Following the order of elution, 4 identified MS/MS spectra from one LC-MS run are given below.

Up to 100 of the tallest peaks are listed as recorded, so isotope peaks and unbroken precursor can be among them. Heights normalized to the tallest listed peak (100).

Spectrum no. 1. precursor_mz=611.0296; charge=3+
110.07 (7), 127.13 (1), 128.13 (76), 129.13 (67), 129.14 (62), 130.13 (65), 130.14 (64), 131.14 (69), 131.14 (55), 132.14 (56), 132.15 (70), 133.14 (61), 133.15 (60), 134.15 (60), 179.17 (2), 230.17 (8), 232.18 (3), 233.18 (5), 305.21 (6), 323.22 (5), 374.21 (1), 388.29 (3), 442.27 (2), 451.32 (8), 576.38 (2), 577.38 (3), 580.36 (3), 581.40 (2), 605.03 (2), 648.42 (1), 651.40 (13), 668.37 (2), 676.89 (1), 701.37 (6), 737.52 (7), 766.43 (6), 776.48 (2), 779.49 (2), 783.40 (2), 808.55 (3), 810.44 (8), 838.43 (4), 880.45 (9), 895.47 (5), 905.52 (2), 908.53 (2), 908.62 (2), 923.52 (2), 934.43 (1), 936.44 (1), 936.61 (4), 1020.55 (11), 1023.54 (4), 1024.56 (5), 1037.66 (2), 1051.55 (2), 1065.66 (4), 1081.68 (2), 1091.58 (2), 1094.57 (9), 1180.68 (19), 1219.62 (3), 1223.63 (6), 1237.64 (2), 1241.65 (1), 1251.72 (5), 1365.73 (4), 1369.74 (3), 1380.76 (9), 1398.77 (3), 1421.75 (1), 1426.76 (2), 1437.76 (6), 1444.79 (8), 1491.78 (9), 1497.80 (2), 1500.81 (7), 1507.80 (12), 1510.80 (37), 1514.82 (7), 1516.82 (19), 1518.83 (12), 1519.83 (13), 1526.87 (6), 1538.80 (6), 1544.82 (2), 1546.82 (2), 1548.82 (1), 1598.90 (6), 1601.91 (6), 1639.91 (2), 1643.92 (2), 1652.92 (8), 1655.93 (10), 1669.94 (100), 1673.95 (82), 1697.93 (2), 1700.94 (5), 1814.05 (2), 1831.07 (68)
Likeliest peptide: [TMTpro]-K[TMTpro]AQEDAEK[TMTpro] (0.90)
Annotation: 127.13 = tag reporter | 128.13 = tag reporter | 129.13 = tag reporter | 129.14 = tag reporter | 130.13 = tag reporter | 130.14 = tag reporter | 131.14 = tag reporter | 131.14 = tag reporter | 132.14 = tag reporter | 132.15 = tag reporter | 133.14 = tag reporter | 133.15 = tag reporter | 134.15 = tag reporter | 305.21 = intact tag | 451.32 = y1 | 580.36 = y2 | 605.03 = p-H2O^3+ | 651.40 = y3 | 737.52 = b1 | 766.43 = y4 | 808.55 = b2 | 895.47 = y5 | 908.62 = a3 | 936.61 = b3 | 1023.54 = y6 | 1037.66 = a4 | 1065.66 = b4 | 1094.57 = y7 | 1180.68 = b5 | 1251.72 = b6 | 1380.76 = b7 | 1831.07 = p

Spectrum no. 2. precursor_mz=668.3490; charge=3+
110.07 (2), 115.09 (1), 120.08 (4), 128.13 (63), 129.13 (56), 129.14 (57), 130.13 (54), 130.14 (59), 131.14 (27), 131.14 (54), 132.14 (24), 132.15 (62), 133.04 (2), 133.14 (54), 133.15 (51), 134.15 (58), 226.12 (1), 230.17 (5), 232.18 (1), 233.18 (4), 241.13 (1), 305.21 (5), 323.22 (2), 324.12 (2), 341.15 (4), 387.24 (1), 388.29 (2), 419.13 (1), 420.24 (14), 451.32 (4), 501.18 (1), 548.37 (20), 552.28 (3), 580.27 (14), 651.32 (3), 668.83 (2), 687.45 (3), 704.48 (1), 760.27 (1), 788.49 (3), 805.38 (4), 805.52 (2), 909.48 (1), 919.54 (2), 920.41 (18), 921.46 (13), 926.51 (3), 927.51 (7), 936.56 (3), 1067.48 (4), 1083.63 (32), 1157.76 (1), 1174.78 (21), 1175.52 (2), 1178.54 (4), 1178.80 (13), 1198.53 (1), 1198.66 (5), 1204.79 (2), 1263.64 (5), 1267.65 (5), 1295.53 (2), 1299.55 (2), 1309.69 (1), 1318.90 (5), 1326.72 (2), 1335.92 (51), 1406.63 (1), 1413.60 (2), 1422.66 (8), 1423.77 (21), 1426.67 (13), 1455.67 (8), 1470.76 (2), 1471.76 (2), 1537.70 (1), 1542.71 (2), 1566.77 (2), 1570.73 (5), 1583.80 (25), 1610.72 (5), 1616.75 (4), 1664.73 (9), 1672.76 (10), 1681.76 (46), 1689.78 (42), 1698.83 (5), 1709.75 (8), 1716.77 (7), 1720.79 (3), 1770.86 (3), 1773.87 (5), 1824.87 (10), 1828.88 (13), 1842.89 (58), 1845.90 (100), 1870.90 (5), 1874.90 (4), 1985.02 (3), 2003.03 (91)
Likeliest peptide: [TMTpro]-DC[Carbamidomethyl]PQDFMTRPK[TMTpro] (0.99)
Annotation: 120.08 = immonium F | 128.13 = tag reporter | 129.13 = tag reporter | 129.14 = tag reporter | 130.13 = tag reporter | 130.14 = tag reporter | 131.14 = tag reporter | 131.14 = tag reporter | 132.14 = tag reporter | 132.15 = tag reporter | 133.04 = immonium C(cam) | 133.14 = tag reporter | 133.15 = tag reporter | 134.15 = tag reporter | 305.21 = intact tag | 341.15 = internal PQD | 420.24 = b1 | 451.32 = y1 | 501.18 = internal C[Carbamidomethyl]PQD | 548.37 = y2 | 552.28 = a2 | 580.27 = b2 | 687.45 = y3-NH3 | 704.48 = y3 | 788.49 = y4-NH3 | 805.38 = b4 | 805.52 = y4 | 919.54 = y5-NH3 | 920.41 = b5 | 936.56 = y5 | 1067.48 = b6 | 1083.63 = y6 | 1198.53 = b7 | 1198.66 = y7 | 1309.69 = y8-NH3 | 1326.72 = y8 | 1423.77 = y9 | 1455.67 = b9 | 1566.77 = y10-NH3 | 1583.80 = y10 | 2003.03 = p

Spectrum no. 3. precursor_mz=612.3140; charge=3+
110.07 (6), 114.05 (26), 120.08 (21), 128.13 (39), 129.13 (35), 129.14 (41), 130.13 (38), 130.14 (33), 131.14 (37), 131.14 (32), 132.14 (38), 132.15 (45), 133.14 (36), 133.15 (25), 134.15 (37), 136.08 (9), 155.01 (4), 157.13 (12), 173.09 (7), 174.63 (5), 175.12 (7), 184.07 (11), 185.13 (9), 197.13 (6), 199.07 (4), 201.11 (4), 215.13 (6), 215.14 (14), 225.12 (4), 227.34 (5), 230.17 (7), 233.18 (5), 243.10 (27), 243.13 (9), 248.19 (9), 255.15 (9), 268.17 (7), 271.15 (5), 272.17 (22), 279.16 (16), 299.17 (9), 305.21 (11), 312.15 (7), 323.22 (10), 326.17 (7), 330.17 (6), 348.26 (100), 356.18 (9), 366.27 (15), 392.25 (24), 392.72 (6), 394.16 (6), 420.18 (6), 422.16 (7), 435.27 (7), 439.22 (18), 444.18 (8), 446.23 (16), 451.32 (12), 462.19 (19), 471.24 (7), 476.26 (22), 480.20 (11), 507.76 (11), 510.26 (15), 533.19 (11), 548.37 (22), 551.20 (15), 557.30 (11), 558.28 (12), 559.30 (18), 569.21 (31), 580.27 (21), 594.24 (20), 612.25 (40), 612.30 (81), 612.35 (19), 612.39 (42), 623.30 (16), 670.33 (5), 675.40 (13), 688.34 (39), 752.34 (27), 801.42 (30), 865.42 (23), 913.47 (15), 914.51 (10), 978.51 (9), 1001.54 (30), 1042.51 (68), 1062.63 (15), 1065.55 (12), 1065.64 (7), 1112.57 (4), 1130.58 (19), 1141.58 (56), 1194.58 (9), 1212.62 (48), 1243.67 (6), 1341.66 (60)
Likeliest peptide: [Acetyl]-AELTALESLIEM[Oxidation]GFPR (0.99)
Annotation: 114.05 = b1 | 120.08 = immonium F | 128.13 = tag reporter | 129.13 = tag reporter | 129.14 = tag reporter | 130.13 = tag reporter | 130.14 = tag reporter | 131.14 = tag reporter | 131.14 = tag reporter | 132.14 = tag reporter | 132.15 = tag reporter | 133.14 = tag reporter | 133.15 = tag reporter | 134.15 = tag reporter | 175.12 = y1 | 243.10 = b2 | 255.15 = y2-NH3 | 272.17 = y2 | 312.15 = y5^2+ | 330.17 = internal LES | 356.18 = b3 | 439.22 = b4-H2O | 476.26 = y4 | 510.26 = b5-H2O | 559.30 = y5-CH4SO | 623.30 = y5 | 688.34 = y6-CH4SO | 752.34 = y6 | 801.42 = y7-CH4SO | 865.42 = y7 | 914.51 = y8-CH4SO | 978.51 = y8 | 1001.54 = y9-CH4SO | 1065.55 = y9 | 1130.58 = y10-CH4SO | 1194.58 = y10 | 1243.67 = y11-CH4SO | 1341.66 = b12-H2O

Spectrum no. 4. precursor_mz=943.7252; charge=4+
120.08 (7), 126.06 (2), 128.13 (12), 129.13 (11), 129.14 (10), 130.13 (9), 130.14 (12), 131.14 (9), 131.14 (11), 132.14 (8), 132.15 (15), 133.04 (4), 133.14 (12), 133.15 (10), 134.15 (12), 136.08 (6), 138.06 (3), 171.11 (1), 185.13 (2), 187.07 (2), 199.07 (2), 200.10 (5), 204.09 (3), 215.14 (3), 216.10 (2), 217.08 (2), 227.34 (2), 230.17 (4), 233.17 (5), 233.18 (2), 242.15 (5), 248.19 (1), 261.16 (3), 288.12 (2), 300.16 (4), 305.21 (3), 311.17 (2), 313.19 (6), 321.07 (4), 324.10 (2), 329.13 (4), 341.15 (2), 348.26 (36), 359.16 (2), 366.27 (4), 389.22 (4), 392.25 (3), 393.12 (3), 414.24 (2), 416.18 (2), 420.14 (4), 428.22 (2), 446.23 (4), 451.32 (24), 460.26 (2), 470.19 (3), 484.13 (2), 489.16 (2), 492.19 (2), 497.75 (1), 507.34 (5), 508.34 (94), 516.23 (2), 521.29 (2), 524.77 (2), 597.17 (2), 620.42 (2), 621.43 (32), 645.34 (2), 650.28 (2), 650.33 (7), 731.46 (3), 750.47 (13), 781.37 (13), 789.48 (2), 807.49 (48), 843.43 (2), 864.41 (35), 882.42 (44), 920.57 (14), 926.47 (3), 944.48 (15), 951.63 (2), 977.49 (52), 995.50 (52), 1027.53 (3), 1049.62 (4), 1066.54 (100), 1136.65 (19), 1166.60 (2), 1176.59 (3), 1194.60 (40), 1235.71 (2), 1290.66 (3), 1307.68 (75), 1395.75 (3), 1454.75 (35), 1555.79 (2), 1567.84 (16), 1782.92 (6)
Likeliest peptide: [TMTpro]-SEEMTLAQLFLQSEAAYC[Carbamidomethyl]C[Carbamidomethyl]VSELGELGK[TMTpro] (0.99)
Annotation: 120.08 = immonium F | 128.13 = tag reporter | 129.13 = tag reporter | 129.14 = tag reporter | 130.13 = tag reporter | 130.14 = tag reporter | 131.14 = tag reporter | 131.14 = tag reporter | 132.14 = tag reporter | 132.15 = tag reporter | 133.04 = immonium C(cam) | 133.14 = tag reporter | 133.15 = tag reporter | 134.15 = tag reporter | 136.08 = immonium Y | 171.11 = internal LG | 185.13 = internal LA | 187.07 = internal GE | 199.07 = internal SE-H2O | 200.10 = internal AQ | 215.14 = internal TL | 216.10 = internal QS | 217.08 = internal SE | 233.17 = internal LF-CO | 242.15 = internal QL | 261.16 = internal LF | 288.12 = internal SEA | 300.16 = internal ELG | 305.21 = intact tag | 313.19 = internal LAQ | 321.07 = internal C[Carbamidomethyl]C[Carbamidomethyl] | 324.10 = internal YC[Carbamidomethyl] | 359.16 = internal SEAA | 389.22 = internal QLF | 392.25 = b1 | 414.24 = internal TLAQ | 416.18 = internal QSEA | 420.14 = internal C[Carbamidomethyl]C[Carbamidomethyl]V | 451.32 = y1 | 460.26 = internal AQLF | 484.13 = internal YC[Carbamidomethyl]C[Carbamidomethyl] | 508.34 = y2 | 521.29 = b2 | 621.43 = y3 | 650.33 = b3 | 750.47 = y4 | 781.37 = b4 | 789.48 = y5-H2O | 807.49 = y5 | 864.41 = b5-H2O | 882.42 = b5 | 920.57 = y6 | 977.49 = b6-H2O | 995.50 = b6 | 1049.62 = y7 | 1066.54 = b7 | 1136.65 = y8 | 1166.60 = a8 | 1176.59 = b8-H2O | 1194.60 = b8 | 1235.71 = y9 | 1290.66 = b9-NH3 | 1307.68 = b9 | 1395.75 = y10 | 1454.75 = b10 | 1555.79 = y11 | 1567.84 = b11 | 1782.92 = b13

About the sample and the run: The sample originates from Rattus norvegicus. Experimental condition: material: hippocampus; time: aged (70 weeks old at start); tmt mix: ethanol gavage and water gavage rats; fraction: 2. The digesting enzyme was trypsin. Acquired on Q Exactive HF.